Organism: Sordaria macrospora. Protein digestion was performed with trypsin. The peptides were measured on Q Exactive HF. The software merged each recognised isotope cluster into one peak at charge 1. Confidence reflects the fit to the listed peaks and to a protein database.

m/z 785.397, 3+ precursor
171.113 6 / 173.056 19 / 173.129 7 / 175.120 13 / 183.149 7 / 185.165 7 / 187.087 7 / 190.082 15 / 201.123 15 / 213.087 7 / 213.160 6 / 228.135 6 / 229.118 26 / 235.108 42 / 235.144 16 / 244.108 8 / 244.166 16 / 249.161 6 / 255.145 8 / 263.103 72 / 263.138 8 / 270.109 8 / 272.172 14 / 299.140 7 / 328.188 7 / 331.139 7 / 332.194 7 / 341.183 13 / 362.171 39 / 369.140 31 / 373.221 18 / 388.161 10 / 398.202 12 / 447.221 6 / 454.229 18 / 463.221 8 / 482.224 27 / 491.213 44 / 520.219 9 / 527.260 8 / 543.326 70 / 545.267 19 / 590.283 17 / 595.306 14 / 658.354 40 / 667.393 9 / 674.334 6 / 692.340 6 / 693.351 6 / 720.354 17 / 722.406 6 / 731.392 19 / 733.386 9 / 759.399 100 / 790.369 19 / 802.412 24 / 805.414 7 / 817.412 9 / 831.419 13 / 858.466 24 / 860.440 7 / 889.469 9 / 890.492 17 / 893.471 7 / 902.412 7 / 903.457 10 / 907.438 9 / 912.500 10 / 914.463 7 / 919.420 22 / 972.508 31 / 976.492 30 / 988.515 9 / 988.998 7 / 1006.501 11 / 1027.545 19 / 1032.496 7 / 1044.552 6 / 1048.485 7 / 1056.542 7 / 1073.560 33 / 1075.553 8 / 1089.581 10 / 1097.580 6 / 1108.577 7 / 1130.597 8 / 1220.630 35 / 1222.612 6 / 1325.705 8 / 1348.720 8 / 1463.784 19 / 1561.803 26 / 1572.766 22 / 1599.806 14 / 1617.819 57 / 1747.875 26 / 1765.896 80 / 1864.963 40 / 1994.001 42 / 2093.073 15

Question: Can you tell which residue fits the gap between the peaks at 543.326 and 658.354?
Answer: A difference of 115.028 is observed; it matches asparagine (N) with deamidation, residue mass 115.027.

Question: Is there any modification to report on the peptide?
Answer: Yes, this peptide carries deamidation on N16.

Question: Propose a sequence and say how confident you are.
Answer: DFVEVFGPDKFTNVTN[+0.9840]GITPR (0.99)

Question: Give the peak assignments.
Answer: 175.120 (y1) | 272.172 (y2) | 373.221 (y3) | 543.326 (y5) | 658.354 (y6) | 759.399 (y7) | 858.466 (y8) | 972.508 (y9) | 1073.560 (y10) | 1220.630 (y11) | 1348.720 (y12) | 1617.819 (y15) | 263.103 (b2) | 362.171 (b3) | 491.213 (b4) | 590.283 (b5) | 255.145 (y2-NH3) | 235.144 (y4-NH3²⁺) | 1056.542 (y10-NH3) | 1599.806 (y15-H2O) | 1747.875 (y16-NH3) | 235.108 (a2) | 463.221 (a4) | 171.113 (GI internal) | 173.056 (N[+0.9840]G internal) | 173.129 (VT-CO internal) | 201.123 (VT internal) | 213.087 (PD internal) | 229.118 (VE internal) | 270.109 (GPD internal) | 328.188 (VEV internal) | 341.183 (PDK internal) | 398.202 (GPDK internal)